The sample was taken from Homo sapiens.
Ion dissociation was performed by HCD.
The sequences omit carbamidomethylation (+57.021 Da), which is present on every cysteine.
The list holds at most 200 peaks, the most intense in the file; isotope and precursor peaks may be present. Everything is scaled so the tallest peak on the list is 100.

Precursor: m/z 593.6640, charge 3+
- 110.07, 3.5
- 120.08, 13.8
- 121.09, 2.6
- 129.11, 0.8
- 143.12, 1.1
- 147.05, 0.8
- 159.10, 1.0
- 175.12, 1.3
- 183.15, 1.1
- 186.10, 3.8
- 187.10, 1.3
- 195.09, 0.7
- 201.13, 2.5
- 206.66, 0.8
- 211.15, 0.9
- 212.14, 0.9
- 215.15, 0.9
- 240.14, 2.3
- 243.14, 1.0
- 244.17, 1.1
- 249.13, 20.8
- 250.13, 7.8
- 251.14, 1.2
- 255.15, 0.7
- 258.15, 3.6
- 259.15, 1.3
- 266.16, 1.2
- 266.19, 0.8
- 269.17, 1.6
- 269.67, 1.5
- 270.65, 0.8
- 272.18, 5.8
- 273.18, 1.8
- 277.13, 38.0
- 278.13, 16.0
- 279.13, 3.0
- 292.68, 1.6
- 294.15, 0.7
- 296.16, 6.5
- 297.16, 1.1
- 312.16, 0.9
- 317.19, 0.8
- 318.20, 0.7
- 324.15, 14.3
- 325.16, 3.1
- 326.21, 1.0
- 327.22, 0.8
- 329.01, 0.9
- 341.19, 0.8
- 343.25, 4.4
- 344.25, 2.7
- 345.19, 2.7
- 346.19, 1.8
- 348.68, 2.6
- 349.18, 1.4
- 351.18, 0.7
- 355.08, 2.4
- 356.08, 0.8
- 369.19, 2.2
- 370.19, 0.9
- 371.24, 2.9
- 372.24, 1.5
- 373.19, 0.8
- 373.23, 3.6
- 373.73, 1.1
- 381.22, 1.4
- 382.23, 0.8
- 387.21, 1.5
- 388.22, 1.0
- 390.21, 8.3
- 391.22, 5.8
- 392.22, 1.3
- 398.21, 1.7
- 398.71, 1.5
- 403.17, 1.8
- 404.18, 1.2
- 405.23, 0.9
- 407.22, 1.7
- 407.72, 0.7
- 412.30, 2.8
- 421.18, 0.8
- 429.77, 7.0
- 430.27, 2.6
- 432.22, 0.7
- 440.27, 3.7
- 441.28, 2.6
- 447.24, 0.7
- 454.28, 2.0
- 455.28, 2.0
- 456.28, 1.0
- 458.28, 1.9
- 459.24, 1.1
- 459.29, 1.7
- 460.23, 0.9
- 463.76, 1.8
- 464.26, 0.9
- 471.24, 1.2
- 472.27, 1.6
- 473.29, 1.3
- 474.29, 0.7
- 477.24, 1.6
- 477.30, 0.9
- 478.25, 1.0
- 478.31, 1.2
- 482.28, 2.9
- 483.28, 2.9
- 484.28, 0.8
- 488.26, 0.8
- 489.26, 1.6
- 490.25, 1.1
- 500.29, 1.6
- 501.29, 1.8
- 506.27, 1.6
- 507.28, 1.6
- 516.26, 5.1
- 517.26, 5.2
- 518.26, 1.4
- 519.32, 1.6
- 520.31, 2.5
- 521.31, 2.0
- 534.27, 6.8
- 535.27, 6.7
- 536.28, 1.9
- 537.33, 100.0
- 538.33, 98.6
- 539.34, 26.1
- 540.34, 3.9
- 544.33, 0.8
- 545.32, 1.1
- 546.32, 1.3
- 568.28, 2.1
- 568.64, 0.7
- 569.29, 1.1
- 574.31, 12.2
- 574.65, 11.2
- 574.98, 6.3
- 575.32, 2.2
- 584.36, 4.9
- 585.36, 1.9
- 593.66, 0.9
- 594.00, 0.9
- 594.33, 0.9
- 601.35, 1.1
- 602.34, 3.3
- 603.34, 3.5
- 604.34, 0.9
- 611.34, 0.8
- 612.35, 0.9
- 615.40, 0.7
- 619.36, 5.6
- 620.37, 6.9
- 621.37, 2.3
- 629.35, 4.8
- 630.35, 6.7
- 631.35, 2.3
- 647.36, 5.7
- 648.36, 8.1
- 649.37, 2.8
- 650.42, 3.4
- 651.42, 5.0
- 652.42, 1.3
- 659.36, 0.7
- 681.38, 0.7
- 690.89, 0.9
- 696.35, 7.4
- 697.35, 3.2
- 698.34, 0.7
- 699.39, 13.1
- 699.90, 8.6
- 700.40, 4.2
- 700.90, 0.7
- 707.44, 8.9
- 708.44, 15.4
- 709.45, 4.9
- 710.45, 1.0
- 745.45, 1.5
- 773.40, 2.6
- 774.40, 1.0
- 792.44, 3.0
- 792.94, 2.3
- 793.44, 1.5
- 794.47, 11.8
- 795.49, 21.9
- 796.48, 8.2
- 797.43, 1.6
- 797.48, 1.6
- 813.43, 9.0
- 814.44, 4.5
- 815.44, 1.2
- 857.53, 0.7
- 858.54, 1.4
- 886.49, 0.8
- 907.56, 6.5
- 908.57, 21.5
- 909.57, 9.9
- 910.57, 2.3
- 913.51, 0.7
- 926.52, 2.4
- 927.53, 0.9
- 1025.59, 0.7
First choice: VSGIPSRRHWPVPYK
Certainty: toss-up
Not ruled out: EFHKPLVKEGADRPR (long shot)
Observed mass: 1777.970 Da
Peak annotations under the best match: {"603.34": "y5", "611.34": "y9-NH3^2", "593.66": "precursor^3", "594.00": "precursor^3 iso1", "594.33": "precursor^3 iso2", "604.34": "y5 iso1"}